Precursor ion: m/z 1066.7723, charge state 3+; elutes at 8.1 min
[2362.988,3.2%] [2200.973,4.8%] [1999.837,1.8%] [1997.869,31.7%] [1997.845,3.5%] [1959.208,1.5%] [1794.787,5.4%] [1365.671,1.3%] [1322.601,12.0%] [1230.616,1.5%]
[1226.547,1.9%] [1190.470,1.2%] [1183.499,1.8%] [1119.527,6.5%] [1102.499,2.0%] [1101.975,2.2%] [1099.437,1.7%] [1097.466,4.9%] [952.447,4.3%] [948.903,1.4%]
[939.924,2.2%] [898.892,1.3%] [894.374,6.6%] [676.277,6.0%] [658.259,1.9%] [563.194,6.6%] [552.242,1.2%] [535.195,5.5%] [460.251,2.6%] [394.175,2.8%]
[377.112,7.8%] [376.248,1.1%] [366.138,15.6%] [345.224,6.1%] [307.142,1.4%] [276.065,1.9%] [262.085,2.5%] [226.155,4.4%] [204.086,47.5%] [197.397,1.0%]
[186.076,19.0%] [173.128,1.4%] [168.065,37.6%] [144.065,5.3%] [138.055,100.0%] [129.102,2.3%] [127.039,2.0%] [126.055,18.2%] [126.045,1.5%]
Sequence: TC[Carbamidomethyl]DWLPKPNMSASC[Carbamidomethyl]K with an N-glycan of about 1404 Da, composition not settled
ID confidence: highly likely, 90%
Observed mass: 3197.295 Da
Fragment matches: 129.102 -> y1-H2O | 138.055 -> ox HexNAc fragment | 144.065 -> ox HexNAc fragment | 168.065 -> ox HexNAc-2H2O | 186.076 -> ox HexNAc-H2O | 204.086 -> ox HexNAc | 226.155 -> PK internal | 262.085 -> b2 | 276.065 -> C[Carbamidomethyl]D internal | 307.142 -> y2 | 366.138 -> ox HexHexNAc | 377.112 -> b3 | 394.175 -> y3 | 535.195 -> a4 | 552.242 -> y5 | 563.194 -> b4 | 658.259 -> b5-H2O | 676.277 -> b5 | 894.374 -> y8 | 1102.499 -> y10-NH3 | 1119.527 -> y10 | 1226.547 -> b10-NH3 | 1794.787 -> Y0 | 1997.869 -> Y1 | 2200.973 -> Y2 | 2362.988 -> Y3

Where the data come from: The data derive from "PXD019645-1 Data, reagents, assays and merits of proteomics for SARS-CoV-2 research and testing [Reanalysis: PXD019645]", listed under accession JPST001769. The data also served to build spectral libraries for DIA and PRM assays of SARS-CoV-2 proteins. The proteins were cleaved with trypsin. The spectra were recorded on Orbitrap Fusion Lumos.